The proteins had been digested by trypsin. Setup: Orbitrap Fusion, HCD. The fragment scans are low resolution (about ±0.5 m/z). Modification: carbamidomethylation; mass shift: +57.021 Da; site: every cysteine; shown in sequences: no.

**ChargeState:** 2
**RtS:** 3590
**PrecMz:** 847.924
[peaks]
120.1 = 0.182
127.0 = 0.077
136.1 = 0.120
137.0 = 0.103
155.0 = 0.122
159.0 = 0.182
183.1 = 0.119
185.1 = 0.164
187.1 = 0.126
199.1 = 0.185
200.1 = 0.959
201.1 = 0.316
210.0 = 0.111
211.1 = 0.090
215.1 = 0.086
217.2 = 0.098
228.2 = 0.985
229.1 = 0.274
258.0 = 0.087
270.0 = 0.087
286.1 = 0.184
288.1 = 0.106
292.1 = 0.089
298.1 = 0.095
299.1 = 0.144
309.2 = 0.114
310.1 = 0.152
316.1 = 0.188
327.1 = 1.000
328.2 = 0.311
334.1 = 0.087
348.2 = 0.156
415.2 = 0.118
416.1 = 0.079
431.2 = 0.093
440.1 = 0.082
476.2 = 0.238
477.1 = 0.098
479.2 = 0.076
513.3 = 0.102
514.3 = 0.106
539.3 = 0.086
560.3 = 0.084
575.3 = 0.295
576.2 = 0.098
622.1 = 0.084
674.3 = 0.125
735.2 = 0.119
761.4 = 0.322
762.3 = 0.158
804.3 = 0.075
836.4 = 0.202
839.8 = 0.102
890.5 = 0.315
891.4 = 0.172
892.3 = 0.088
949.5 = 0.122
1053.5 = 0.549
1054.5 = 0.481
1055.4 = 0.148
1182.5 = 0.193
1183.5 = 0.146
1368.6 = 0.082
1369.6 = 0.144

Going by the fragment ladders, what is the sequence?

Since the precursor at m/z 847.924 has charge 2+, its neutral mass is 1693.833 Da.

With water plus a proton (19.018) as the starting point, the y ladder from the C-terminus reads:
y 185.1: +166.1 = a gap of unknown composition
y 348.2: +163.1 = Y
y 476.2: +128.0 = K/Q
y 575.3: +99.1 = V
y 674.3: +99.0 = V
y 761.4: +87.1 = S
y 890.5: +129.1 = E
y 1053.5: +163.0 = Y
y 1182.5: +129.0 = E
y 1368.6: +186.1 = W
Subtract the last y ion from the whole peptide (MH+): 326.2 = perhaps Y + Y

Beginning at a proton (1.007), read the b ions from the N-terminus:
b2 228.2: +227.2 = a mass that would fit A + R, or K/Q + V, or L/I + N
b3 327.1: +98.9 = V
b4 513.3: +186.2 = W

These steps get as far as {227.2}VWEYESVV(K/Q)Y{166.1}, leaving the gaps open.

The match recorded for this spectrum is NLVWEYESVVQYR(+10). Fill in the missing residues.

227.2 Da is NL, whose residues add up to 227.127.
166.1 Da is R(+10), whose residues add up to 166.109.
Total: 1693.834 Da calculated, 1693.833 Da from the precursor.

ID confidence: very high, 99%
Ion assignments: immonium Y = 136.1 | immonium W = 159.0 | y1 = 185.1 | a2 = 200.1 | b2-H2O = 210.0 | b2 = 228.2 | a3 = 299.1 | b3-H2O = 309.2 | b3-NH3 = 310.1 | b3 = 327.1 | y2 = 348.2 | y3 = 476.2 | y3 isotope = 477.1 | b4 = 513.3 | y4 = 575.3 | y4 isotope = 576.2 | y5 = 674.3 | y6 = 761.4 | y6 isotope = 762.3 | y7 = 890.5 | y7 isotope = 891.4 | y8 = 1053.5 | y9 = 1182.5 | y9 isotope = 1183.5 | y10 = 1368.6